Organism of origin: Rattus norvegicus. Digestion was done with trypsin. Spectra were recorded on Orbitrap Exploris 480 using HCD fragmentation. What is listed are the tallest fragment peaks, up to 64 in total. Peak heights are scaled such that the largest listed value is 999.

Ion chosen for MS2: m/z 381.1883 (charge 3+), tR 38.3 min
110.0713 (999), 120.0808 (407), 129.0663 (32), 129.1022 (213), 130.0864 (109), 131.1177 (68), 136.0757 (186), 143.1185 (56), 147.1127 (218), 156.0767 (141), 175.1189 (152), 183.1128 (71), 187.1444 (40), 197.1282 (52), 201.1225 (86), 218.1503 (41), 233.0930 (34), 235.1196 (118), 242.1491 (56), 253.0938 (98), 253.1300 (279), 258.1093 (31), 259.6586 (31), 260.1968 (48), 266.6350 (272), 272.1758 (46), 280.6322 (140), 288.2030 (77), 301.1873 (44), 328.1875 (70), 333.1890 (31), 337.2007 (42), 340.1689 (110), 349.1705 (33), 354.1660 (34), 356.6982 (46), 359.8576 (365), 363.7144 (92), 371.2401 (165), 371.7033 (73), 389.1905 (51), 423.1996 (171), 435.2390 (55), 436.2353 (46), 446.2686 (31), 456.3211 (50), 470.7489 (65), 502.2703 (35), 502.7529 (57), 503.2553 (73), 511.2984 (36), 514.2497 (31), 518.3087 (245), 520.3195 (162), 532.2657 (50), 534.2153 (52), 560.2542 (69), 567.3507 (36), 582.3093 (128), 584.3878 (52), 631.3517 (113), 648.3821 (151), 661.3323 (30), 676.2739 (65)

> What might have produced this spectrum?
HDLGHFM[Oxidation]LR - 0.90

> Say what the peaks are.
110.0713 (immonium H), 120.0808 (immonium F), 359.8576 (precursor-64^3), 518.3087 (y4-64), 423.1996 (b4), 371.2401 (y3-64), 175.1189 (y1), 280.6322 (b5^2), 582.3093 (y4), 253.0938 (b2), 288.2030 (y2), 560.2542 (b5), 502.7529 (y8^2), 435.2390 (y3), 532.2657 (a5), 354.1660 (b6^2)

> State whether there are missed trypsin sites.
Zero.

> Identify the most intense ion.
The signal at m/z 110.0713 corresponds to immonium H, namely the immonium ion of histidine.

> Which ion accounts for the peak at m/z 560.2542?
mz=560.2542; ion=b5; description=the first 5 residues (HDLGH), charge 1+